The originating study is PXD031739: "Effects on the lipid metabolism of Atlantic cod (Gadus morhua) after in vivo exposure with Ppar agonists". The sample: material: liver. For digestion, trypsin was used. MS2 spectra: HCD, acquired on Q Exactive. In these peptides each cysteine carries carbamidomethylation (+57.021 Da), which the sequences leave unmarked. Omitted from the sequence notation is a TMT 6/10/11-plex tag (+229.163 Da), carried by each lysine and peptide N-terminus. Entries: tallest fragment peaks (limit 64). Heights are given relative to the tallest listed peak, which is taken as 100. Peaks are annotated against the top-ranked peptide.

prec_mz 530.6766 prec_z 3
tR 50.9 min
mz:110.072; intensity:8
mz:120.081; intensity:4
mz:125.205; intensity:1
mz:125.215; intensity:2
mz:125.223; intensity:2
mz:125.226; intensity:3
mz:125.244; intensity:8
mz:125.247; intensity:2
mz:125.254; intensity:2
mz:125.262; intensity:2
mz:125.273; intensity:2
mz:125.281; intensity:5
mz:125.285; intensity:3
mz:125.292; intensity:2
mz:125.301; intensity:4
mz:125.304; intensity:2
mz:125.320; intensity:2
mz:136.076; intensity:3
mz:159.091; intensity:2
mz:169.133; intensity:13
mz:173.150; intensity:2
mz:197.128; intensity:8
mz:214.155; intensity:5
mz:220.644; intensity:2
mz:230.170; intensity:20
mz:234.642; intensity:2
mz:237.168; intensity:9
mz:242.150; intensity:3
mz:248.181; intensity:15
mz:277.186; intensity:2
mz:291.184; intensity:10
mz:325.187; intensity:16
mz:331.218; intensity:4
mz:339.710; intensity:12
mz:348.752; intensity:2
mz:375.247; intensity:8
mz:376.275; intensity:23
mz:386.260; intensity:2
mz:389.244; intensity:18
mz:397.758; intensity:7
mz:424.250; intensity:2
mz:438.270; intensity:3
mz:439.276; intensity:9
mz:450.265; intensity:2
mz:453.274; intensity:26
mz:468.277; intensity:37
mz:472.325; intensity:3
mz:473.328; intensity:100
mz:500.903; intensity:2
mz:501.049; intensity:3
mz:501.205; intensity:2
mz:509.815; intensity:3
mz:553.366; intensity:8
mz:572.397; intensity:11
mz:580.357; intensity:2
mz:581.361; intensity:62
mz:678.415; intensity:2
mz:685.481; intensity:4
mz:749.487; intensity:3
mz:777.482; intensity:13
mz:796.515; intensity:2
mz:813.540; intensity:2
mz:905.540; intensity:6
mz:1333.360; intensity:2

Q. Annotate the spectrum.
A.
376.275	y1 +K
473.328	y2 +P
237.168	y2(2+)
572.397	y3 +V
685.481	y4 +L
813.540	y5 +Q
331.218	b1 +T
468.277	b2 +H
234.642	b2(2+)
581.361	b3 +L
291.184	b3(2+)
678.415	b4 +P
339.710	b4(2+)
777.482	b5 +V
389.244	b5(2+)
905.540	b6 +Q
453.274	b6(2+)
509.815	b7(2+) +L
796.515	y5-NH3
450.265	b2-H2O
553.366	a3
749.487	a5
169.133	PV-CO internal
197.128	PV internal
214.155	QL-CO internal
242.150	QL internal
325.187	PVQ internal
438.270	LPVQ internal
110.072	imm H
230.170	tag ion

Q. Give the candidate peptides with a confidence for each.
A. THLPVQLVPK
Confidence: 0.99

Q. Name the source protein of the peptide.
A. Sulfotransferase (LOC115558959, A0A8C4ZZ11), residues 111 to 120.